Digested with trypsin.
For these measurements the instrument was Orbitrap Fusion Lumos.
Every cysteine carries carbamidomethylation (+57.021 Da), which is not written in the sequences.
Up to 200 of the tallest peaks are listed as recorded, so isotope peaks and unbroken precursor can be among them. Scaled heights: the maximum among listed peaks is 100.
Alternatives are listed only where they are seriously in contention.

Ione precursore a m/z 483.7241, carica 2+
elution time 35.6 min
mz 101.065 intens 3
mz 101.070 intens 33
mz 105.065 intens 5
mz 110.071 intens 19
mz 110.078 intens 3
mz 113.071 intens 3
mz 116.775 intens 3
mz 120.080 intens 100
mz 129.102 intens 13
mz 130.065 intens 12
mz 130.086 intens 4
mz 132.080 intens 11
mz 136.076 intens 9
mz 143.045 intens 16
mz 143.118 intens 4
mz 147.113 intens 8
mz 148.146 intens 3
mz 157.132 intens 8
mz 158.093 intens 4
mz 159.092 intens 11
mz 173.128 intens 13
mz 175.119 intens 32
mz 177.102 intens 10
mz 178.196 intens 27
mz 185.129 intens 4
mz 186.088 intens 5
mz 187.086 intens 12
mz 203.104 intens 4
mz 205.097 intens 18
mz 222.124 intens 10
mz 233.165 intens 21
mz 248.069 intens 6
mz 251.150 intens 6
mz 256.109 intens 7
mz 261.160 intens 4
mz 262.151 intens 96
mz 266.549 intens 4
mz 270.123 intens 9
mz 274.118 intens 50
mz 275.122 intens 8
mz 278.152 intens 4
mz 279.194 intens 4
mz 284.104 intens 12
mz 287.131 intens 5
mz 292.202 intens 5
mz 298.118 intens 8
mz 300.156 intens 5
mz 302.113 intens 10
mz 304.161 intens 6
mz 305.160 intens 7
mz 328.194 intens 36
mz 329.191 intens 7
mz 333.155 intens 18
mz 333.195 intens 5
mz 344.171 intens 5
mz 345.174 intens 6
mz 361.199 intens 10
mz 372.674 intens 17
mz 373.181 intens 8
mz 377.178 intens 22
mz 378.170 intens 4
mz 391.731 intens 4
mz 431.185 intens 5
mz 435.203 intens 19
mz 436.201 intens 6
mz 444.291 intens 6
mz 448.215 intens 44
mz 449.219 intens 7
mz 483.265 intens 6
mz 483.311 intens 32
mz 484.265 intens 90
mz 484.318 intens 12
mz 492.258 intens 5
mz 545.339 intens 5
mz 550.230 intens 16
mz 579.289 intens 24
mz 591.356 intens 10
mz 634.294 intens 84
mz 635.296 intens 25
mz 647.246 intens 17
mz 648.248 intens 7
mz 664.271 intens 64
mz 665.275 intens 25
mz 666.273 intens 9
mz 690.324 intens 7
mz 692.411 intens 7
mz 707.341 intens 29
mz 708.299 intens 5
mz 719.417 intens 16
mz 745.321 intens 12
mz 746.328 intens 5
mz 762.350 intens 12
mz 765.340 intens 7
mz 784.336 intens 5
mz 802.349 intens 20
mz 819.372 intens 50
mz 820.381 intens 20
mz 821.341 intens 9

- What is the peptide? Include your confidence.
  FGQWADSR
Reliability: 0.99

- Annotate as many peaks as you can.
  imm Q (101.070), imm F (120.080), y1-NH3 (158.093), imm W (159.092), y1 (175.119), a2 (177.102), int(GQ) (186.088), b2-H2O (187.086), b2 (205.097), y2 (262.151), a3 (305.160), b3 (333.155), y6-H2O(2+) (372.674), y3 (377.178), y4-NH3 (431.185), y4 (448.215), y4 13C (449.219), y5 (634.294), y5 13C (635.296), y6-NH3 (745.321), y6-NH3 13C (746.328), y6 (762.350), y7-NH3 (802.349), y7 (819.372), y7 13C (820.381)

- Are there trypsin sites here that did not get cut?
  None were missed.

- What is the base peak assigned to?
  m/z 120.080 = imm F; the immonium ion of phenylalanine.

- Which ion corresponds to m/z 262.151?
  You are looking at y2 at m/z 262.151, which corresponds to the last 2 residues (SR), charge 1+.

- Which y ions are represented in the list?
  y1, y2, y3, y4, y5, y6 and y7.